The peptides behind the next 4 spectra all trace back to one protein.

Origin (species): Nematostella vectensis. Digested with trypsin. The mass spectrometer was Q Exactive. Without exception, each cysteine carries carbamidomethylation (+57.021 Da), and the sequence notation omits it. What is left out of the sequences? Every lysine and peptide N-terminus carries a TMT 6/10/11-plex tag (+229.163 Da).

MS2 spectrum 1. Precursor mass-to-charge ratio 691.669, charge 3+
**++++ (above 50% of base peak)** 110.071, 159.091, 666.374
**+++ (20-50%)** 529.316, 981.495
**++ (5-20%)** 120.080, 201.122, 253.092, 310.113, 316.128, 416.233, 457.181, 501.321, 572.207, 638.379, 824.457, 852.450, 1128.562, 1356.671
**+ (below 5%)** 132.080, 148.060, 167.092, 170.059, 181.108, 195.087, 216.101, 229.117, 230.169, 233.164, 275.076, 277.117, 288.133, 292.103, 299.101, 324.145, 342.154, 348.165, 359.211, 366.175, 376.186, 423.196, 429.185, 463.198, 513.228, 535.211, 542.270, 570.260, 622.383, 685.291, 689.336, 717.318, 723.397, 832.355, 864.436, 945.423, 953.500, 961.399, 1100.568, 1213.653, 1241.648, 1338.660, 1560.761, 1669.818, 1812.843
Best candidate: EGIHWEFIDFGHDLE - confident
Peaks accounted for: 148.060: y1, 513.228: y4, 717.318: y6, 945.423: y8, 359.211: b1, 416.233: b2, 529.316: b3, 666.374: b4, 852.450: b5, 981.495: b6, 1128.562: b7, 1241.648: b8, 1356.671: b9, 1560.761: b11, 1812.843: b13, 1338.660: b9-H2O, 501.321: a3, 638.379: a4, 824.457: a5, 953.500: a6, 1100.568: a7, 1213.653: a8, 167.092: internal GH-CO, 195.087: internal GH, 201.122: internal ID-CO, 229.117: internal ID, 253.092: internal HD, 277.117: internal EF, 288.133: internal WE-CO, 310.113: internal GHD, 316.128: internal WE, 324.145: internal HW, 342.154: internal FGH, 366.175: internal HDL, 376.186: internal FID, 423.196: internal GHDL, 457.181: internal DFGH, 463.198: internal WEF, 110.071: imm. H, 120.080: imm. F, 159.091: imm. W, 230.169: whole tag

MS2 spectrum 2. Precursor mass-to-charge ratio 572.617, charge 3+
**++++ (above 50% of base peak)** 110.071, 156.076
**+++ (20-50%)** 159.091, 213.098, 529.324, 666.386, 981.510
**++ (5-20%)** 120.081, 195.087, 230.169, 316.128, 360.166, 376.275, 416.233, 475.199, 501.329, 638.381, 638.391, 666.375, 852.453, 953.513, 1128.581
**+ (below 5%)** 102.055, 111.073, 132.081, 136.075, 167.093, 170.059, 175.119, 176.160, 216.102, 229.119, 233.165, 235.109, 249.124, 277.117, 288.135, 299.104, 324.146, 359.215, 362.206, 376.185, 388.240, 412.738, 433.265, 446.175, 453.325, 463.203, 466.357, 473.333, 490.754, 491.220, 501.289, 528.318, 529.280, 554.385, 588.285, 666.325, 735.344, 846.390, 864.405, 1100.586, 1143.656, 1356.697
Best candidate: EGIHWEFIDFGH - confident
Peaks accounted for: 156.076: y1, 213.098: y2, 360.166: y3, 475.199: y4, 588.285: y5, 735.344: y6, 864.405: y7, 359.215: b1, 416.233: b2, 529.324: b3, 666.375: b4, 852.453: b5, 981.510: b6, 1128.581: b7, 1356.697: b9, 195.087: y2-H2O, 846.390: y7-H2O, 388.240: a2, 501.329: a3, 638.391: a4, 953.513: a6, 1100.586: a7, 229.119: internal ID, 324.146: internal HW, 463.203: internal WEF, 102.055: imm. E, 110.071: imm. H, 120.081: imm. F, 159.091: imm. W, 230.169: whole tag, 111.073: imm. H iso1

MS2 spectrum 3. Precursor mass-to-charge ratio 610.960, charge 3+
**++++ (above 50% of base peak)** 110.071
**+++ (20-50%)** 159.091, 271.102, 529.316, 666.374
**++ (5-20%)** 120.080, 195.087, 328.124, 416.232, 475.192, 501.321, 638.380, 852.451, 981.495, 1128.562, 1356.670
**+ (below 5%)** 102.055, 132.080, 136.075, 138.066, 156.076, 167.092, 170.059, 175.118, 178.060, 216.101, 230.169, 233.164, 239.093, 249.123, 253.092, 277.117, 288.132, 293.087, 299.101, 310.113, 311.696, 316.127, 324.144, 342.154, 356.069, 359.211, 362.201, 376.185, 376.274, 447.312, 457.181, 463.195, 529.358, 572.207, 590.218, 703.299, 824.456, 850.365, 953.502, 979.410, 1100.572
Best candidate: EGIHWEFIDFGHD - confident
Peaks accounted for: 271.102: y2, 328.124: y3, 475.192: y4, 590.218: y5, 703.299: y6, 850.365: y7, 979.410: y8, 359.211: b1, 416.232: b2, 529.316: b3, 666.374: b4, 852.451: b5, 981.495: b6, 1128.562: b7, 1356.670: b9, 253.092: y2-H2O, 310.113: y3-H2O, 457.181: y4-H2O, 572.207: y5-H2O, 501.321: a3, 638.380: a4, 824.456: a5, 953.502: a6, 1100.572: a7, 167.092: internal GH-CO, 195.087: internal GH, 249.123: internal EF-CO, 277.117: internal EF, 288.132: internal WE-CO, 316.127: internal WE, 324.144: internal HW, 342.154: internal FGH, 376.185: internal FID, 463.195: internal WEF, 102.055: imm. E, 110.071: imm. H, 120.080: imm. F, 159.091: imm. W, 230.169: whole tag

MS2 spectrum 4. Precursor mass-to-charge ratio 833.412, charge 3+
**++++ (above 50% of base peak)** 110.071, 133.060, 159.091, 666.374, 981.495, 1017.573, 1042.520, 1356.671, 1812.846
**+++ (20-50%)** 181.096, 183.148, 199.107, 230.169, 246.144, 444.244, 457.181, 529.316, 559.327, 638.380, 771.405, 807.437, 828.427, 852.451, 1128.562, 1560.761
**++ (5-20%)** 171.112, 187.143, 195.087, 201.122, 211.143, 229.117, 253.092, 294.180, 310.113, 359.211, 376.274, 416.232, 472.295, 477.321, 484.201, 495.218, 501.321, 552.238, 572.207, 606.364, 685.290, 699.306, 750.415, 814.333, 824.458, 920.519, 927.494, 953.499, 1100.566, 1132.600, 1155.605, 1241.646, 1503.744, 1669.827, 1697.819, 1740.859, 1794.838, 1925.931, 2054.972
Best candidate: EGIHWEFIDFGHDLEPTIN - confident
Peaks accounted for: 133.060: y1, 246.144: y2, 444.244: y4, 359.211: b1, 416.232: b2, 529.316: b3, 666.374: b4, 852.451: b5, 981.495: b6, 1128.562: b7, 1241.646: b8, 1356.671: b9, 1503.744: b10, 1560.761: b11, 1697.819: b12, 1812.846: b13, 1925.931: b14, 2054.972: b15, 229.117: y2-NH3, 1794.838: b13-H2O, 501.321: a3, 638.380: a4, 824.458: a5, 953.499: a6, 1100.566: a7, 1669.827: a12, 171.112: internal GI, 181.096: internal PT-H2O, 195.087: internal GH, 199.107: internal PT, 253.092: internal HD, 310.113: internal GHD, 457.181: internal DFGH, 495.218: internal HDLE, 110.071: imm. H, 159.091: imm. W, 230.169: whole tag

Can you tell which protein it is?
Uncharacterized protein (NEMVEDRAFT_v1g93924, A7RUG0).

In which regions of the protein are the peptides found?
EGIHWEFIDFGH (501-512), EGIHWEFIDFGHD (501-513), EGIHWEFIDFGHDLE (501-515), EGIHWEFIDFGHDLEPTIN (501-519).

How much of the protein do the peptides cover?
19/521 residues (4%).